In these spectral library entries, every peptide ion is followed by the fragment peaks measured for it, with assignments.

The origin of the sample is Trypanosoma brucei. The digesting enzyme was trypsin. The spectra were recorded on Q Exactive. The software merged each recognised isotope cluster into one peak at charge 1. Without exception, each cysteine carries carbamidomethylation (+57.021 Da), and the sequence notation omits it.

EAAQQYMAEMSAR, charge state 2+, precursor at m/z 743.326
101.071 13 imm Q
102.055 8 a1
110.072 7
120.081 42
129.103 39
130.087 7
136.076 61 imm Y
147.113 9
155.081 4
167.056 7
173.092 13 a2
175.119 32 y1
183.077 14 b2-H2O
185.165 6
197.128 4
200.103 24 internal-AQ
201.087 23 b2
226.119 13
228.134 5
232.138 4
240.097 8
245.093 4
254.113 17 b3-H2O
257.124 5 internal-QQ
262.119 94
271.141 7 internal-AAQ
272.125 6 b3
274.119 5
292.129 7 internal-QY
299.060 46
311.134 6
328.162 7 internal-AQQ
333.189 6 y3
359.027 17
375.202 17
382.171 7 b4-H2O
403.161 4
464.228 17 y4
483.229 6
510.227 5 b5-H2O
560.279 10
582.784 6
593.271 19 y5
659.342 6
664.311 58 y6
795.347 65 y7
923.399 6
932.487 26
949.463 9
950.476 100
958.412 84 y8
965.469 4
1009.435 54
1021.513 20
1069.445 17 y9-NH3
1086.468 73 y9
1092.526 13
1093.544 27
1108.511 10
1109.496 23
1164.554 12
1196.517 22 y10-H2O
1243.655 4
1340.727 29
Confidence: near certain, 99%

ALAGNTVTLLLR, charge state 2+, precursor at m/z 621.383
102.055 5
110.072 6
113.071 3
115.087 6
120.081 12
129.066 4 internal-AG
129.103 12
130.087 4
136.076 19
143.118 12
147.113 7
157.134 46 a2
171.113 5
173.128 8 internal-TV-CO
175.072 6
175.119 29 y1
183.113 3 internal-TV-H2O
185.129 33 b2
197.129 6 internal-TL-H2O
200.139 8
201.123 14 internal-TV
203.067 8
207.112 4
215.138 10 internal-TL
228.134 4
235.144 2
243.134 12
256.166 3 b3
258.144 4
270.145 11
285.157 3
288.156 3
288.203 6 y2
298.140 18
312.155 3
316.150 4
330.166 3
344.155 2 internal-AGNT
358.210 4
375.235 9
401.289 3 y3
417.199 3
445.193 3
514.371 3 y4
538.299 19
609.336 54 b7-H2O
615.419 30 y5
630.341 7
657.363 2
663.373 3
708.405 23
714.487 20 y6
739.333 3
771.475 7
795.436 100
815.536 16 y7
906.458 5
924.479 63
929.569 5
930.580 6
969.575 3 y9-NH3
986.598 35 y9
1037.561 4
1057.637 44 y10
Confidence: near certain, 99%

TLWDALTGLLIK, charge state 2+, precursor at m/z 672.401
101.071 16
120.081 6
136.076 19
139.276 5
147.113 6 y1
159.092 67 imm W
175.120 6
187.144 100 a2
201.990 8
215.139 10 b2
373.233 6
471.257 8
629.870 7
644.434 8 y6
757.520 7 y7
770.350 7
828.562 15 y8
943.585 27 y9
1129.666 23 y10
1305.261 6
Confidence: near certain, 99%

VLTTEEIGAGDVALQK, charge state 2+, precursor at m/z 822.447
110.072 7
120.081 7
129.103 15 y1-H2O
130.087 8 y1-NH3
136.076 7
147.113 15 y1
175.119 13
185.093 16 internal-TT-H2O
185.165 32 a2
201.124 6
202.083 14
203.103 8 internal-TT
212.103 6
213.160 29 b2
215.139 6 internal-LT
229.118 11
231.098 10 internal-TE
242.150 5 internal-LQ
257.161 6 y2-H2O
258.146 11 y2-NH3
275.172 12 y2
286.152 6
296.198 7 b3-H2O
310.160 13
314.134 10
314.208 9 b3
358.162 7
360.140 9 internal-TEE
388.257 14 y3
397.245 8 b4-H2O
443.180 5
459.293 23 y4
461.188 11 internal-TTEE
473.220 8
490.242 8
508.277 5
526.285 5 b5-H2O
558.363 16 y5
574.278 7
584.310 10
619.288 9
637.320 6
655.327 9 b6-H2O
673.344 9 b6
718.352 10
730.413 25 y7
747.273 6
801.451 13 y8
846.417 6
849.394 10
855.353 8
858.470 100 y9
971.553 34 y10
978.439 10
1100.597 24 y11
1206.549 56
1216.779 6
1217.763 6
1229.642 9 y12
1260.469 12
1330.685 11 y13
1431.728 7 y14
1643.826 8
2341.127 6
Confidence: near certain, 99%

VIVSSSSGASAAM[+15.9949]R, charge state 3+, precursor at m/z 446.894
101.071 4 internal-GA-CO
102.056 6
120.081 12
129.066 9 internal-GA
129.102 14
131.082 19 internal-AS-CO
136.076 4
145.061 6 internal-SG
147.076 7 internal-SS-CO
147.113 5
149.023 5
149.045 7
157.061 7 internal-SS-H2O
158.092 3 y1-NH3
159.077 14 internal-AS
159.113 10 internal-VS-CO
167.055 8
169.097 6 internal-VS-H2O
175.072 11 internal-SS
175.119 15 y1
185.165 100 a2
187.108 14 internal-VS
198.087 4 internal-SGA-H2O
213.160 49 b2
214.082 4
216.097 4 internal-SGA
226.082 4
232.617 3 y4++
233.165 6
244.093 7
256.129 9
258.155 4 y2-CH4SO
312.228 9 b3
322.153 7 y2
329.193 30 y3-CH4SO
331.160 4 y7-H2O++
342.017 6
343.160 4
359.029 23
360.027 80
393.192 48 y3
399.260 3 b4
400.230 34 y4-CH4SO
430.085 5
464.229 35 y4
487.263 58 y5-CH4SO
551.261 68 y5
558.305 9
615.322 21 y7-CH4SO
622.297 12 y6
624.337 10
633.292 11
661.313 7 y7-H2O
679.318 19 y7
681.346 3
702.352 15 y8-CH4SO
748.340 3 y8-H2O
766.352 8 y8
789.384 8 y9-CH4SO
853.380 4 y9
876.417 9 y10-CH4SO
940.409 5 y10
963.446 5 y11-CH4SO
1027.438 7 y11
Confidence: near certain, 99%

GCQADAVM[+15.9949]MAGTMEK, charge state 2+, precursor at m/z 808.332
101.072 100 imm Q
110.072 10
126.055 5
127.051 10
129.066 9 internal-AG
129.103 29 y1-H2O
130.086 13 y1-NH3
133.044 11 imm C(cam)
136.076 61
138.055 17
140.071 7
147.113 22 y1
155.081 7
172.108 11 internal-QA-CO
175.119 5
185.093 6
190.065 18 a2
200.104 13 internal-QA
201.033 27
204.087 6
213.087 9
218.060 66 b2
235.085 13
244.166 24
255.109 10
258.145 13 y2-H2O
276.156 16 y2
289.096 19 internal-CQ
297.120 9
298.103 9
315.130 19 internal-QAD
346.118 37 b3
369.141 13
389.158 5 a4
400.127 7 b4-NH3
407.196 21 y3
417.155 23 b4
508.243 14 y4
514.175 8 b5-H2O
532.183 8 b5
565.266 59 y5
603.226 11 b6
615.322 12
636.304 51 y6
728.016 9
729.357 14
767.343 47 y7
850.380 51 y8-CH4SO
914.379 70 y8
949.445 40 y9-CH4SO
1013.447 40 y9
1020.483 30 y10-CH4SO
1072.485 5
1084.487 23 y10
1085.475 10
1135.513 46 y11-CH4SO
1199.511 54 y11
1206.550 23 y12-CH4SO
1207.534 8
1270.551 38 y12
1316.595 15
1317.571 7
1334.591 5
1380.589 22 y13-H2O
Confidence: near certain, 98%